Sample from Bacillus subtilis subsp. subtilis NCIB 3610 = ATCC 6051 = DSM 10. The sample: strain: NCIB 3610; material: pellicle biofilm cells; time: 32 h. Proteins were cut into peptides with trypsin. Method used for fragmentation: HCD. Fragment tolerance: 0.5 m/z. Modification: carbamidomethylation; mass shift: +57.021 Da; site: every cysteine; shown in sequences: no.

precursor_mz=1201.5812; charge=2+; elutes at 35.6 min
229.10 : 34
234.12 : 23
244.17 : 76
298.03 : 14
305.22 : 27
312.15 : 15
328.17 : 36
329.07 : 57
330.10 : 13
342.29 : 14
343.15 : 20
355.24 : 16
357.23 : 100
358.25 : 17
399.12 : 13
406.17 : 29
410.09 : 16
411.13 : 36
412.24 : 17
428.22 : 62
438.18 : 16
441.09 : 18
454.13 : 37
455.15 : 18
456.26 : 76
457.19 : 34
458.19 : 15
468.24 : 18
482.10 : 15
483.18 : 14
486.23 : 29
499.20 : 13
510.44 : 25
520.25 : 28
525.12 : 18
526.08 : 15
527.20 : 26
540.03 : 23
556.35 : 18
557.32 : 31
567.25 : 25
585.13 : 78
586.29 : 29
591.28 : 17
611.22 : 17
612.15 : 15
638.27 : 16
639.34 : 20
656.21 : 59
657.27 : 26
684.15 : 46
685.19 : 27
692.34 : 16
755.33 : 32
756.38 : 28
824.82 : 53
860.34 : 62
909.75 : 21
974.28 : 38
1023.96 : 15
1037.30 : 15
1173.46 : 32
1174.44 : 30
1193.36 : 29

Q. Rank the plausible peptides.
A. GADLVEVAPVYDHSEQTANTASK
Confidence: 0.99
Other possibilities: none in contention

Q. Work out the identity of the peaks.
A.
357.23	b4
585.13	b6
244.17	b3
456.26	b5
860.34	y16^2
428.22	a5
824.82	y15^2
684.15	b7
974.28	y18^2
755.33	b8
1173.46	y11
406.17	y4
586.29	b6 isotope
520.25	y5
305.22	y3
567.25	b6-H2O
234.12	y2
591.28	y6
358.25	b4 isotope
438.18	b5-H2O
692.34	y7

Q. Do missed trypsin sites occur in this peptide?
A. There are none.